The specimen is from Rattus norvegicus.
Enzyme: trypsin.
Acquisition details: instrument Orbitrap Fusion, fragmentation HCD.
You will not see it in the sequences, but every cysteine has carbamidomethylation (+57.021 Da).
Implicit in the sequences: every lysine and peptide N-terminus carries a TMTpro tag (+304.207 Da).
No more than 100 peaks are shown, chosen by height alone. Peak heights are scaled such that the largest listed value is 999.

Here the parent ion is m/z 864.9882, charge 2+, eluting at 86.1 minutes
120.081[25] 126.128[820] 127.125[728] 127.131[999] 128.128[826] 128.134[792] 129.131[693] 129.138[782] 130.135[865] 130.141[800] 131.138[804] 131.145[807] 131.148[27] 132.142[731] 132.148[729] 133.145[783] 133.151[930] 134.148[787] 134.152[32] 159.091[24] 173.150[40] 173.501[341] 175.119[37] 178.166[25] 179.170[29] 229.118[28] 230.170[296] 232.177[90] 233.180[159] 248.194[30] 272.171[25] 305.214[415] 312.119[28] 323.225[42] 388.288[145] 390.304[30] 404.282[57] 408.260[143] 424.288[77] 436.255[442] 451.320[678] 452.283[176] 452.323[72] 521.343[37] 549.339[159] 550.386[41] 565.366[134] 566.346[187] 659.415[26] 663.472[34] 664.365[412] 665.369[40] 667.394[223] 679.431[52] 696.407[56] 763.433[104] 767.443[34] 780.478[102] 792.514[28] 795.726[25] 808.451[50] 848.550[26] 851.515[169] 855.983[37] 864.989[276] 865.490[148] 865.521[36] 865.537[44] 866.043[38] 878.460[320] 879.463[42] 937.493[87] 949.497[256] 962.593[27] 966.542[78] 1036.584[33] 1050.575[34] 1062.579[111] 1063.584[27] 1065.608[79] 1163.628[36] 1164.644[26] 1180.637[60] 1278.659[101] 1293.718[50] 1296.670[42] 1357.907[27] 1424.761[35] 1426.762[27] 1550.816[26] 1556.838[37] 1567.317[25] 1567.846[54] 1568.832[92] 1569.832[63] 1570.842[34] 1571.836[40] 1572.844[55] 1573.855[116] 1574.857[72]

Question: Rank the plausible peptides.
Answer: MIDVDALTDK
How sure: confident

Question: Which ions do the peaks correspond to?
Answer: 126.128 reporter ion | 127.125 reporter ion | 127.131 reporter ion | 128.128 reporter ion | 128.134 reporter ion | 129.131 reporter ion | 129.138 reporter ion | 130.135 reporter ion | 130.141 reporter ion | 131.138 reporter ion | 131.145 reporter ion | 131.148 reporter ion | 132.142 reporter ion | 132.148 reporter ion | 133.145 reporter ion | 133.151 reporter ion | 134.148 reporter ion | 134.152 reporter ion | 229.118 ID internal | 305.214 whole tag | 408.260 a_1 | 436.255 b_1 | 451.320 y_1 | 452.323 y_1 13C | 521.343 a_2 | 549.339 b_2 | 566.346 y_2 | 664.365 b_3 | 665.369 b_3 13C | 667.394 y_3 | 763.433 b_4 | 780.478 y_4 | 851.515 y_5 | 855.983 precursor-18^2 | 864.989 precursor^2 | 865.490 precursor^2 13C | 878.460 b_5 | 879.463 b_5 13C | 949.497 b_6 | 966.542 y_6 | 1062.579 b_7 | 1063.584 b_7 13C | 1065.608 y_7 | 1163.628 b_8 | 1180.637 y_8 | 1278.659 b_9 | 1293.718 y_9

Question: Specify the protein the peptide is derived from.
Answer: Xaa-Pro aminopeptidase 1 (Xpnpep1, O54975), residues 571 to 580.

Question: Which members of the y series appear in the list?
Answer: y1, y2, y3, y4, y5, y6, y7, y8 and y9.